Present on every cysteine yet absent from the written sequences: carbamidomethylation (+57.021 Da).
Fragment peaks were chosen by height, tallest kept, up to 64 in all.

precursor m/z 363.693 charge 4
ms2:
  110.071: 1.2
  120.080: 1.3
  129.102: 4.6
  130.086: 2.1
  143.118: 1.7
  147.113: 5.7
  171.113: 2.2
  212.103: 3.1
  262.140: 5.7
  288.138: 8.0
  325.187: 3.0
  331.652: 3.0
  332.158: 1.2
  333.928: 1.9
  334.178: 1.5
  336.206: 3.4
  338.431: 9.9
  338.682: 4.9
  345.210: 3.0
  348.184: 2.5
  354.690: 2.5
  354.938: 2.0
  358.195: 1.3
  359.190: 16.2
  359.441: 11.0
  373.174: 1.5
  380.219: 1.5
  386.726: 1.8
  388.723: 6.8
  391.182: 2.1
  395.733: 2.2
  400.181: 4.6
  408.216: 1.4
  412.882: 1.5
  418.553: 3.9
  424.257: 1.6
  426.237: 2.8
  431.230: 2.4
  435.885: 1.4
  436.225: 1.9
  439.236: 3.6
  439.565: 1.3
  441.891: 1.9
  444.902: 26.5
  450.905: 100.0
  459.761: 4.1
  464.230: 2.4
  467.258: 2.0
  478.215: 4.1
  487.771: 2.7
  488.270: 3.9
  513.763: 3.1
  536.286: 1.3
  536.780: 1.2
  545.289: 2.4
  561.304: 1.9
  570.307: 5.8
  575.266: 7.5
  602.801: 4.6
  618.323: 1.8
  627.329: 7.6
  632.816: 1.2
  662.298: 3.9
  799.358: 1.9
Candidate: TPNLVKHSPSEDK
Reliability: secure
Lower-ranked matches: none
Share of listed intensity explained: 73%
Neutral mass: 1450.743 Da
Ions assigned:
imm. H	110.07
y1-H2O	129.10
y1-NH3	130.09
y1	147.11
a2	171.11
int. PN	212.10
y2	262.14
y5(2+)	288.14
int. PNL	325.19
y6(2+)	331.65
y12(4+)	338.43
y12(4+) iso1	338.68
prec-H2O(4+)	359.19
prec-NH3(4+)	359.44
y3-H2O	373.17
b7-H2O(2+)	386.73
y3	391.18
b7(2+)	395.73
y7(2+)	400.18
y11(3+)	418.55
int. PNLV	424.26
b4	426.24
b12(3+)	435.89
y12(3+)	450.91
y8(2+)	464.23
y4	478.22
b9(2+)	487.77
y9(2+)	513.76
y10-H2O(2+)	561.30
y10(2+)	570.31
y5	575.27
y11-H2O(2+)	618.32
y11(2+)	627.33
y6	662.30
y7	799.36

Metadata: Sample details: run type: standard. Ion dissociation was performed by HCD. The peptides are synthetic standards.